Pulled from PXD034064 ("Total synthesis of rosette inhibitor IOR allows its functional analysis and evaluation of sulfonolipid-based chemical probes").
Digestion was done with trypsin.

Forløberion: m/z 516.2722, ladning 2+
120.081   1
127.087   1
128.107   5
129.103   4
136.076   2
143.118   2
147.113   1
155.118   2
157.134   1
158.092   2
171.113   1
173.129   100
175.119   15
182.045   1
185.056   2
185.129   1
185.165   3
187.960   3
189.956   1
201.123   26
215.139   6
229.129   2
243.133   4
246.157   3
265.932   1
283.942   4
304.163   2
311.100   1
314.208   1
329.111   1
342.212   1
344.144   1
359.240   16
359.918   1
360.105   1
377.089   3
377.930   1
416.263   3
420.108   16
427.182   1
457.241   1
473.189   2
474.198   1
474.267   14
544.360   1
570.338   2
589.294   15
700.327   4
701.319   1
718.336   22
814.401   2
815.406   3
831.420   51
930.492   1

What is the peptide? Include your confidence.
#1 TVLEDDLAR - very strong, 99%

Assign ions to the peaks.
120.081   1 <?>
127.087   1 <?>
128.107   5 <?>
129.103   4 <?>
136.076   2 <?>
143.118   2 <?>
147.113   1 <?>
155.118   2 <?>
157.134   1 <int LA-CO>
158.092   2 <y(1)-NH3>
171.113   1 <?>
173.129   100 <a(2)>
175.119   15 <y(1)>
182.045   1 <?>
185.056   2 <?>
185.129   1 <int LA>
185.165   3 <?>
187.960   3 <?>
189.956   1 <?>
201.123   26 <b(2)>
215.139   6 <int LE-CO>
229.129   2 <y(2)-NH3>
243.133   4 <int LE>
246.157   3 <y(2)>
265.932   1 <?>
283.942   4 <?>
304.163   2 <?>
311.100   1 <?>
314.208   1 <b(3)>
329.111   1 <?>
342.212   1 <y(3)-NH3>
344.144   1 <int DDL>
359.240   16 <y(3)>
359.918   1 <?>
360.105   1 <int EDD>
377.089   3 <?>
377.930   1 <?>
416.263   3 <?>
420.108   16 <?>
427.182   1 <?>
457.241   1 <y(4)-NH3>
473.189   2 <int LEDD>
474.198   1 <?>
474.267   14 <y(4)>
544.360   1 <?>
570.338   2 <?>
589.294   15 <y(5)>
700.327   4 <y(6)-H2O>
701.319   1 <?>
718.336   22 <y(6)>
814.401   2 <y(7)-NH3>
815.406   3 <?>
831.420   51 <y(7)>
930.492   1 <y(8)>

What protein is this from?
Uncharacterized protein (PTSG_12249, F2U9D6, Salpingoeca rosetta), residues 614 to 622.

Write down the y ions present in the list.
y1, y2, y3, y4, y5, y6, y7 and y8.